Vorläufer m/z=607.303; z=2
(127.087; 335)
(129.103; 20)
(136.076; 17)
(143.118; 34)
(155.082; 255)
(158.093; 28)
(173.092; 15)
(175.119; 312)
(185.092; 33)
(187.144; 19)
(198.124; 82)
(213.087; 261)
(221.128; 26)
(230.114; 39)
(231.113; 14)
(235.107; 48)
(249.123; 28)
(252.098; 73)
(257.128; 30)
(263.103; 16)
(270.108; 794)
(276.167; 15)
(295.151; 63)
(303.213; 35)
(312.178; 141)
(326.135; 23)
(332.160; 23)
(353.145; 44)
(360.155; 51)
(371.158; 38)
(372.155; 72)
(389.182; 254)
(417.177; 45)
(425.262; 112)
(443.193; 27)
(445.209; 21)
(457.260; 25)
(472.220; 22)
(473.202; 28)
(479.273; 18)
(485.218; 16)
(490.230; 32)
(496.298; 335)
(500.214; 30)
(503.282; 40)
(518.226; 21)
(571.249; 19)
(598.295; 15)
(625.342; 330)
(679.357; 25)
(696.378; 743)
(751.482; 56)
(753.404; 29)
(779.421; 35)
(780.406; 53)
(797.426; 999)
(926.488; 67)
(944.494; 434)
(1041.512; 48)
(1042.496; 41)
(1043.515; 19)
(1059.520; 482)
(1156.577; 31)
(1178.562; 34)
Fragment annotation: 175.119 y_1 +R, 312.178 y_2 +H, 425.262 y_3 +L, 496.298 y_4 +A, 625.342 y_5 +E, 696.378 y_6 +A, 797.426 y_7 +T, 944.494 y_8 +F, 1059.520 y_9 +D, 1156.577 y_10 +P, 155.082 b_2 +GP, 270.108 b_3 +D, 417.177 b_4 +F, 518.226 b_5 +T, 158.093 y_1-NH3, 295.151 y_2-NH3, 479.273 y_4-NH3, 679.357 y_6-NH3, 779.421 y_7-H2O, 780.406 y_7-NH3, 926.488 y_8-H2O, 1041.512 y_9-H2O, 1042.496 y_9-NH3, 252.098 b_3-H2O, 500.214 b_5-H2O, 571.249 b_6-H2O, 127.087 a_2, 389.182 a_4, 490.230 a_5, 598.295 prec-H2O++, 173.092 internal TA, 185.092 internal PD-CO, 213.087 internal PD, 221.128 internal FT-CO, 231.113 internal FT-H2O, 235.107 internal DF-CO, 249.123 internal FT, 263.103 internal DF, 360.155 internal PDF
Ranked matches:
* GPDFTAEALHR: 99%
Calculated mass: 1212.5887 Da
Share of listed intensity explained: 89%
Bond coverage: 10 of 10
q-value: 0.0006
Measured neutral mass: 1212.591 Da
Stretches of unproven order: none

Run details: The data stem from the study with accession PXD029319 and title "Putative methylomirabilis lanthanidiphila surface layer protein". The sample comes from Candidatus Methylomirabilis lanthanidiphila. Conditions of this sample: material: enriched S-layer patches from bioreactor enrichment culture; medium: nitrite mineral medium with methane; extract: S-layer enrichment (SDS boiling, ultracentrifugation). The enzyme used for digestion was trypsin. The instrument in this experiment was Q Exactive.